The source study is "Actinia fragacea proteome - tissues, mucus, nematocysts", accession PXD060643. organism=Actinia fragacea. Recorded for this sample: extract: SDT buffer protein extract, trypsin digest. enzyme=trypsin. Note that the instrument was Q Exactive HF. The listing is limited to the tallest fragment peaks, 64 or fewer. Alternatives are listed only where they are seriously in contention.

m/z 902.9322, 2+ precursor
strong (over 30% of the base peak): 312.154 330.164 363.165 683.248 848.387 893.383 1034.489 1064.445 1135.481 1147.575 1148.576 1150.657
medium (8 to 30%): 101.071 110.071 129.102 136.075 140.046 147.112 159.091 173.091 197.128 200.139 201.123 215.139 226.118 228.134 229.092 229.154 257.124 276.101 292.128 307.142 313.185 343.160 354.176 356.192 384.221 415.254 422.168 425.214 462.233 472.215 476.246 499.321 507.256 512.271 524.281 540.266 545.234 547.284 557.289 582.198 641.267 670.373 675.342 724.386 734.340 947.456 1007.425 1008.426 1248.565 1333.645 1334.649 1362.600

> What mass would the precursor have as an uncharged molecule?
Result 1803.850 Da; calc: (m/z − 1.00728) × 2.

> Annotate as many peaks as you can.
y1 at 147.112, y2 at 307.142, y3 at 422.168, y4 at 582.198, y5 at 683.248, y7 at 893.383, y8 at 1007.425, y9 at 1064.445, y10 at 1135.481, y11 at 1248.565, y12 at 1362.600, b2 at 215.139, b3 at 330.164, b5 at 557.289, b6 at 670.373, y1-H2O at 129.102, b2-H2O at 197.128, b3-H2O at 312.154, b5-NH3 at 540.266, b7-NH3 at 724.386, int DLN at 343.160, int NLAG at 356.192, y8 iso1 at 1008.426

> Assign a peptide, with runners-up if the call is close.
LTDLNLAGNPITC[Carbamidomethyl]DC[Carbamidomethyl]K, probability 0.99

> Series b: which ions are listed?
b2, b3, b5 and b6.

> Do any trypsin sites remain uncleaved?
No site was missed.

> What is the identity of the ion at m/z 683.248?
The peak at m/z 683.248 is assigned to y5, which represents the last 5 residues (TCDCK), charge 1+.

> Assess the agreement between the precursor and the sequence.
Computed m/z 902.9320, giving +0.2 ppm error.